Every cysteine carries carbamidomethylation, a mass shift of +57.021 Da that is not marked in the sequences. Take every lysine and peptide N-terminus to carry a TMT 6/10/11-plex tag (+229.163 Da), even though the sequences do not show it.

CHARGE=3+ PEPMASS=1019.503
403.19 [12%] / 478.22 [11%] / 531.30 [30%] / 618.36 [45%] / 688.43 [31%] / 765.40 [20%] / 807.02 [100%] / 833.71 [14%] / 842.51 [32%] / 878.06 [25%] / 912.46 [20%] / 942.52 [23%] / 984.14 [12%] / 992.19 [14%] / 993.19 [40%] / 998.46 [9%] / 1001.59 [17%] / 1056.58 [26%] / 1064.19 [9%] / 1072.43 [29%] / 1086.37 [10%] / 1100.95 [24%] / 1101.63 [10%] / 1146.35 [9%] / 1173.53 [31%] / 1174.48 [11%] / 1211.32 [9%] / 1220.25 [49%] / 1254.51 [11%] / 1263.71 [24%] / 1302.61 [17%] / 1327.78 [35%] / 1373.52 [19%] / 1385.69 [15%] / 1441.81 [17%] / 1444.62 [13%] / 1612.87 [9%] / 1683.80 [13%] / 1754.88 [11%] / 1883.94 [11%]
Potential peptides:
1. TM[+15.9949]PIGPDVSLENLAAETCFFSGADLR (very strong)
Theoretical neutral mass: 3055.4834 Da
Intensity explained: 91%
Cleavages seen: 15 of 25
Taxon: Homo sapiens
Precursor neutral mass: 3055.487 Da
Residues the ladder does not order: T1-M2, P3-I4, G5-V8, S9-E11, N12-L13, G22-A23, D24-L25
Fragment matches: 403.19 -> y3, 478.22 -> b2, 531.30 -> y5, 618.36 -> y6, 688.43 -> b4, 765.40 -> y7, 807.02 -> b13 2+, 833.71 -> b14-H2O 2+, 842.51 -> b6 or b14 2+, 878.06 -> b15 2+, 912.46 -> y8, 942.52 -> b16 2+, 984.14 -> b17-H2O 2+, 992.19 -> y18-H2O 2+, 993.19 -> b17 2+, 1056.58 -> b8, 1064.19 -> b18-H2O 2+, 1072.43 -> y9, 1173.53 -> y10, 1174.48 -> y10 isotope, 1211.32 -> b20-H2O 2+, 1220.25 -> b20 2+, 1254.51 -> b21-H2O 2+, 1263.71 -> b21 2+, 1302.61 -> y11, 1327.78 -> b23 2+, 1373.52 -> y12, 1385.69 -> b11, 1441.81 -> b25 2+, 1444.62 -> y13, 1612.87 -> b13, 1683.80 -> b14, 1754.88 -> b15, 1883.94 -> b16

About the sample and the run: The biological material was derived from Homo sapiens. Experimental condition: fraction: 5. Digestion was done with trypsin. Fragmentation: CID; instrument: Orbitrap Fusion Lumos. Fragment masses are of low resolution, good to about 0.5 m/z.